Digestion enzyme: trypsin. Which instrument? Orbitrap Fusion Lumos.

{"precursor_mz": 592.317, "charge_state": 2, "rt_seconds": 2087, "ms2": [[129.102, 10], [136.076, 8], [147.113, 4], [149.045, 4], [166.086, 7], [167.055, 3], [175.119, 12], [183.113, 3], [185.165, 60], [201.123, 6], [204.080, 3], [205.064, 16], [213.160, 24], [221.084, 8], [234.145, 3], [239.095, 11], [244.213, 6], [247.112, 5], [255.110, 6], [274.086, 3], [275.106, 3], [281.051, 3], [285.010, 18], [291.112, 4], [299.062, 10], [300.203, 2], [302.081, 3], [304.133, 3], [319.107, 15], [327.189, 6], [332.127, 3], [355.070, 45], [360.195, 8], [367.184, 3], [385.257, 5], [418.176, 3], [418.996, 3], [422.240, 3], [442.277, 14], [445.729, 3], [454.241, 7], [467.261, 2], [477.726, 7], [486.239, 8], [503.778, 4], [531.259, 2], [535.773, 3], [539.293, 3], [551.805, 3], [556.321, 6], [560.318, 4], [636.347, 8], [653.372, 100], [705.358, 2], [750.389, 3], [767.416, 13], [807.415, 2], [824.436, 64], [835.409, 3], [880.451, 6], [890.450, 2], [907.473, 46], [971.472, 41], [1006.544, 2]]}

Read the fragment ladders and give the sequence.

For the precursor at m/z 592.317 in charge state 2+, the neutral mass is 1182.619 Da.

From a start of water plus a proton (19.018), the y ions read from the C-terminal end:
y1 175.119: +156.101 = R
y3 385.257: +210.138 = a gap that may be L/I + P (this step gives no order)
y4 442.277: +57.020 = G
y5 556.321: +114.044 = N
y6 653.372: +97.051 = P
y7 767.416: +114.044 = N
y8 824.436: +57.020 = G
y9 971.472: +147.036 = M(+15.99)
The gap from the last y ion to the whole peptide (MH+) is 212.15, which corresponds to a gap that may be L/I + V (this step gives no order)

b series, read from the N-terminus, beginning at a proton (1.007):
b2 213.160: +212.153 = a gap that may be L/I + V (this step gives no order)
b3 360.195: +147.035 = M(+15.99)
b5 531.259: +171.064 = a gap that may be G + N (this step gives no order)

Partial sequence: <gap 212.153>M[+15.9949]GNPNG<gap 210.138>R.

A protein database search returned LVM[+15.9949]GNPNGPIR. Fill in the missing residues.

212.153 = LV (calculated 212.152)
210.138 = PI (calculated 210.137)
Total: 1182.618 Da calculated, 1182.619 Da from the precursor.

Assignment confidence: 0.99
Annotation: 175.119 y1, 385.257 y3, 442.277 y4, 556.321 y5, 653.372 y6, 327.189 y6 2+, 767.416 y7, 824.436 y8, 971.472 y9, 486.239 y9 2+, 535.773 y10 2+, 213.160 b2, 360.195 b3, 531.259 b5, 539.293 y5-NH3, 636.347 y6-NH3, 750.389 y7-NH3, 807.415 y8-NH3, 907.473 y9-CH4SO, 454.241 y9-CH4SO 2+, 477.726 y9-NH3 2+, 1006.544 y10-CH4SO, 503.778 y10-CH4SO 2+, 467.261 b5-CH4SO, 185.165 a2, 560.318 prec-CH4SO 2+, 205.064 int M[+15.9949]G, 247.112 int VM[+15.9949], 304.133 int VM[+15.9949]G, 319.107 int M[+15.9949]GN, 418.176 int VM[+15.9949]GN